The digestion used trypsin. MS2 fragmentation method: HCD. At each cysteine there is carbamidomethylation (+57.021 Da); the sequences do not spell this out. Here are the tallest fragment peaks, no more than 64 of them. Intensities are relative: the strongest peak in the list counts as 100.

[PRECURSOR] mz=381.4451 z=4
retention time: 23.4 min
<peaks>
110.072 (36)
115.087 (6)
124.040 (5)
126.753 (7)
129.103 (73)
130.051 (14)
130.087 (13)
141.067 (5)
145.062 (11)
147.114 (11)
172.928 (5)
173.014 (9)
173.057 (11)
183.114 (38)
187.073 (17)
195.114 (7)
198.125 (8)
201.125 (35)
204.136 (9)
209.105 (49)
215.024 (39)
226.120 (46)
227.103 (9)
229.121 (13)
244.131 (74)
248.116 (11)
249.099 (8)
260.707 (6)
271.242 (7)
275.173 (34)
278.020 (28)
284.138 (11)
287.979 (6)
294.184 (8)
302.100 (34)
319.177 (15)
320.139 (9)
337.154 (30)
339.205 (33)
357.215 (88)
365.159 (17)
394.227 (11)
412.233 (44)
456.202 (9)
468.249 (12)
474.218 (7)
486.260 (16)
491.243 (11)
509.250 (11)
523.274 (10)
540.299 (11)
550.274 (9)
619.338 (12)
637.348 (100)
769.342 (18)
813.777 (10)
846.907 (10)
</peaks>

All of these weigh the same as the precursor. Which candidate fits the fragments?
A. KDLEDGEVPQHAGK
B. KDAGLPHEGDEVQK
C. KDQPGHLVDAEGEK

Option A. Matches among the b and y ions: 10 for A, 3 for B and 2 for C.

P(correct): 99%
Marked peaks:
637.348 → y6+
357.215 → b3+
244.131 → b2+
129.103 → y1-H2O+
209.105 → internal-HA
226.120 → b2-H2O+
412.233 → y4+
110.072 → H immonium
201.125 → internal-DL-CO
302.100 → internal-EDG
275.173 → y3+
339.205 → b3-H2O+
769.342 → b7-H2O+
187.073 → internal-GE
486.260 → b4+
319.177 → y6++
130.087 → y1-NH3+
229.121 → internal-DL
468.249 → b4-H2O+
147.114 → y1+
173.057 → internal-DG
491.243 → internal-PQHAG
540.299 → y5+
145.062 → internal-DG-CO
204.136 → y2+
227.103 → b2-NH3+